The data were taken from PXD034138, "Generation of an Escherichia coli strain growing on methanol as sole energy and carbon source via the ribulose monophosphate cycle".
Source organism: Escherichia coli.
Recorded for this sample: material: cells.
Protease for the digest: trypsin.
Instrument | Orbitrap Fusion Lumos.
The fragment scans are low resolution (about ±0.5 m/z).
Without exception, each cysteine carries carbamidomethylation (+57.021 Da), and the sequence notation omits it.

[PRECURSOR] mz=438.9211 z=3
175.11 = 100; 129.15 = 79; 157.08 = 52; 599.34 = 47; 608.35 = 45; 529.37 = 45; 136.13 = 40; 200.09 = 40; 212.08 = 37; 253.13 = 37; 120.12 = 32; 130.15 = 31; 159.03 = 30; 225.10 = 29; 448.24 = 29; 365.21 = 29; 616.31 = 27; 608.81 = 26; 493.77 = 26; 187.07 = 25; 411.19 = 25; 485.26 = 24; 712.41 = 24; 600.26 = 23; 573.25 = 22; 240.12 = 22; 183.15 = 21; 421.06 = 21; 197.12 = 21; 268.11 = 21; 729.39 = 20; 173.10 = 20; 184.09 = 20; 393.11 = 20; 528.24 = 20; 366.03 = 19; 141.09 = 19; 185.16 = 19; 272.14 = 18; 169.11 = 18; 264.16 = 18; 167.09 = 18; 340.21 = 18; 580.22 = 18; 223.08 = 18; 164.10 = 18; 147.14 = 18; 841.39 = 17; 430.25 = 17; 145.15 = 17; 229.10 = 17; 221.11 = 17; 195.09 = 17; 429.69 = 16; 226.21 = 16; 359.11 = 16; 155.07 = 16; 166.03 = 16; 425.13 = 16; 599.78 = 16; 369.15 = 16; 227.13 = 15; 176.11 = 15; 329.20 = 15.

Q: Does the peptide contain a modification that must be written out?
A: No, none.

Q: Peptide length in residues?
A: Residues: 12.

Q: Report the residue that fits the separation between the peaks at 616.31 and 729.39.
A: The observed gap, 113.08, agrees with the residue mass of leucine or isoleucine (L/I), 113.08.

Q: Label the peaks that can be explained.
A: {"y1 +R": 175.11, "y5": 616.31, "y6 +L": 729.39, "y6^2+": 365.21, "y7^2+ +E": 429.69, "y8^2+ +Q": 493.77, "y9^2+ +A": 529.37, "y10^2+ +T": 580.22, "y11^2+ +G": 608.35, "b2 +VG": 157.08, "b4 +TA": 329.20, "b3-H2O": 240.12, "a2": 129.15}

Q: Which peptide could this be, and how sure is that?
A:
  VGTAQELATLRR | 0.99

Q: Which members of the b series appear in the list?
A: b2 and b4.

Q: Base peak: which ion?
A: m/z 175.11: y1, the last residue (R), charge 1+.